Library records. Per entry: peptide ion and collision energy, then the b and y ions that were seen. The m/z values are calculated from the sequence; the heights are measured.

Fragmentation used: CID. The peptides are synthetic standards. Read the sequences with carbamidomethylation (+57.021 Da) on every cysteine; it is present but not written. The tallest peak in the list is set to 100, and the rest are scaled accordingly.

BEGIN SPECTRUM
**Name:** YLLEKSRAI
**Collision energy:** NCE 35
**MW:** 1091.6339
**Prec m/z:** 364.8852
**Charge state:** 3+
# Ion m/z	relative abundance	annotation
132.102	2	y1
180.124	1	y3^2
203.139	1	y2
223.640	1	y4^2
277.155	13	b2
287.687	3	y5^2
324.192	1	b5^2
352.208	4	y6^2
359.240	6	y3
390.239	1	b3
408.751	100	y7^2
445.758	1	b7^2
446.272	4	y4
465.293	22	y8^2
481.277	4	b8^2
519.281	1	b4
574.367	8	y5
647.376	1	b5
703.410	1	y6
734.408	1	b6
END SPECTRUM

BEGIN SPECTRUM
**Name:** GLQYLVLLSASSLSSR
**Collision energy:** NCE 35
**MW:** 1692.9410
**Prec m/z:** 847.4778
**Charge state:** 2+
# Ion m/z	relative abundance	annotation
262.151	1	y2
299.171	1	b3
349.183	10	y3
397.704	1	y8^2
454.246	1	y9^2
462.235	8	b4
462.267	8	y4
549.299	19	y5
560.322	1	y11^2
575.319	5	b5
636.331	25	y6
674.387	15	b6
698.396	1	y13^2
707.368	100	y7
762.425	3	y14^2
787.471	30	b7
794.400	86	y8
818.967	1	y15^2
900.555	73	b8
907.484	25	y9
987.587	89	b9
1020.568	22	y10
1058.625	22	b10
1119.637	14	y11
1145.656	20	b11
1232.688	3	b12
1232.721	3	y12
1345.773	9	b13
1432.805	6	b14
1519.837	2	b15
END SPECTRUM

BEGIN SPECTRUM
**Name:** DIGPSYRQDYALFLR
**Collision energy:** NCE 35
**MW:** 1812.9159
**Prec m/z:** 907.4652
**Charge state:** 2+
# Ion m/z	relative abundance	annotation
286.140	1	b3
288.203	1	y2
383.193	1	b4
435.271	1	y3
449.245	1	y7^2
459.227	1	b8^2
470.225	1	b5
513.274	1	y8^2
516.741	1	b9^2
548.355	1	y4
591.325	1	y9^2
598.273	1	b10^2
619.393	1	y5
633.791	1	b11^2
672.857	1	y10^2
690.333	1	b12^2
716.373	1	y11^2
763.867	1	b13^2
764.899	1	y12^2
782.456	21	y6
789.389	1	b7
793.410	4	y13^2
820.409	1	b14^2
849.952	100	y14^2
897.483	2	y7
917.448	5	b8
1025.542	2	y8
1032.474	17	b9
1181.643	1	y9
1195.538	1	b10
1266.575	1	b11
1344.706	1	y10
1379.659	2	b12
1526.727	2	b13
1639.812	2	b14
END SPECTRUM

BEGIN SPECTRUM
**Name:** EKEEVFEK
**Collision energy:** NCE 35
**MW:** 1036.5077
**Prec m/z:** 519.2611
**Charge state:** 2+
# Ion m/z	relative abundance	annotation
147.113	3	y1
258.145	10	b2
276.155	9	y2
387.187	10	b3
390.692	1	y6^2
423.224	28	y3
446.208	3	b7^2
454.740	45	y7^2
522.292	2	y4
615.298	3	b5
651.335	30	y5
762.367	6	b6
780.377	100	y6
891.409	10	b7
908.472	1	y7
END SPECTRUM

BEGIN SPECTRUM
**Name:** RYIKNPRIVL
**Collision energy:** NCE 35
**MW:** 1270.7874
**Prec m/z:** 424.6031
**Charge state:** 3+
# Ion m/z	relative abundance	annotation
132.102	13	y1
217.132	3	b3^2
231.170	6	y2
281.179	5	b4^2
299.208	20	y5^2
320.172	6	b2
338.200	41	b5^2
344.254	2	y3
356.229	11	y6^2
386.727	26	b6^2
420.277	1	y7^2
433.256	29	b3
464.777	10	b7^2
500.355	4	y4
521.319	24	b8^2
558.350	1	y9^2
561.351	79	b4
570.854	98	b9^2
597.408	100	y5
675.394	9	b5
711.451	25	y6
839.546	1	y7
928.548	1	b7
952.630	1	y8
END SPECTRUM

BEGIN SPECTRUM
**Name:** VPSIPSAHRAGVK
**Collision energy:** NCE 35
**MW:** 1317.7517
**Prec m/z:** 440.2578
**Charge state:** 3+
# Ion m/z	relative abundance	annotation
147.113	2	y1
152.105	1	y3^2
197.128	12	b2
246.181	2	y2
284.160	2	b3
303.203	1	y3
334.204	1	y6^2
374.240	2	y4
395.216	16	b8^2
397.245	6	b4
461.764	47	y9^2
473.267	1	b9^2
494.297	1	b5
518.307	15	y10^2
530.341	3	y5
537.296	34	b11^2
561.823	100	y11^2
581.329	1	b6
586.830	15	b12^2
610.349	79	y12^2
652.366	1	b7
667.400	4	y6
738.437	1	y7
789.425	1	b8
825.469	1	y8
922.522	2	y9
945.526	1	b9
END SPECTRUM

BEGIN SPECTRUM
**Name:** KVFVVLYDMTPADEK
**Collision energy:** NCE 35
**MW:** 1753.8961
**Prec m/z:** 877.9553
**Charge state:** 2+
# Ion m/z	relative abundance	annotation
276.155	7	y2
375.239	5	b3
391.182	4	y3
462.219	1	y4
474.307	16	b4
535.229	1	y9^2
548.299	1	b9^2
559.272	73	y5
573.376	32	b5
591.771	3	y10^2
641.305	3	y11^2
660.320	30	y6
686.460	48	b6
764.374	9	y13^2
791.360	40	y7
804.903	12	b14^2
813.908	18	y14^2
849.523	65	b7
906.387	50	y8
964.550	30	b8
1069.451	100	y9
1095.591	20	b9
1182.535	79	y10
1196.638	58	b10
1281.603	52	y11
1364.728	4	b12
1380.672	14	y12
1479.755	22	b13
1527.740	22	y13
1608.798	6	b14
1626.808	8	y14
END SPECTRUM